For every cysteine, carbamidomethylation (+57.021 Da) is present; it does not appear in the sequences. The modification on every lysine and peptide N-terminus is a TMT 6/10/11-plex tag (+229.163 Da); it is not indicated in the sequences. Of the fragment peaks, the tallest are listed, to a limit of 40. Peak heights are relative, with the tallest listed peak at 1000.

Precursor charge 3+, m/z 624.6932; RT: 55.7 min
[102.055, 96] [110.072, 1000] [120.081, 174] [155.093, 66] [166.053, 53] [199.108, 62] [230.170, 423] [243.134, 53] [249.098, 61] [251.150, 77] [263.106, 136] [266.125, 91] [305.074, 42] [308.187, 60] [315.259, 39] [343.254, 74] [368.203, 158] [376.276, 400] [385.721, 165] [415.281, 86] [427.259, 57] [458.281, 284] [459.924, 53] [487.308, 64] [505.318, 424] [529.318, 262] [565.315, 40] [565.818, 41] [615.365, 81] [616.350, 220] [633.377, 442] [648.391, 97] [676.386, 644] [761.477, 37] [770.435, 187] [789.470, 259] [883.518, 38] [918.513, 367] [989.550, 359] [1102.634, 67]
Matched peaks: 110.07 = immonium H, 676.39 = b4, 633.38 = y3, 505.32 = y2, 230.17 = cleaved tag, 376.28 = y1, 918.51 = b6, 989.55 = b7, 458.28 = b2, 529.32 = b3, 789.47 = b5, 616.35 = y3-NH3, 770.44 = y4, 120.08 = immonium F, 385.72 = y4(2+), 648.39 = a4, 102.06 = immonium E, 266.13 = internal-HQ, 615.37 = y3-H2O, 251.15 = internal-LH, 343.25 = b1, 1102.63 = b8, 487.31 = y2-H2O, 308.19 = y3-H2O(2+), 243.13 = internal-IE, 315.26 = a1, 883.52 = y5, 761.48 = a5
Assignment: LDAFIEALHQEK, probability 99%
Modified residues: only the fixed ones
Calculated monoisotopic mass: 1871.0558 Da
Precursor error: +1.0 ppm
Bond coverage: 11 of 11
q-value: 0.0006
Neutral mass: 1871.058 Da
Order not shown by the fragments: none

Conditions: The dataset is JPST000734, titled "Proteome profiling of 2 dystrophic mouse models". The material is from Mus musculus. Sample conditions: strain: C57BL/6 background; material: tibialis anterior muscle; health: mixed: healthy and Duchenne muscular dystrophy models; multiplexed genotypes: wild type, mdx, mdx52 (3 mice each); fraction: IEF fraction 53. Enzyme used for proteolysis: trypsin. The mass spectrometer used was Q Exactive, with HCD as the fragmentation method.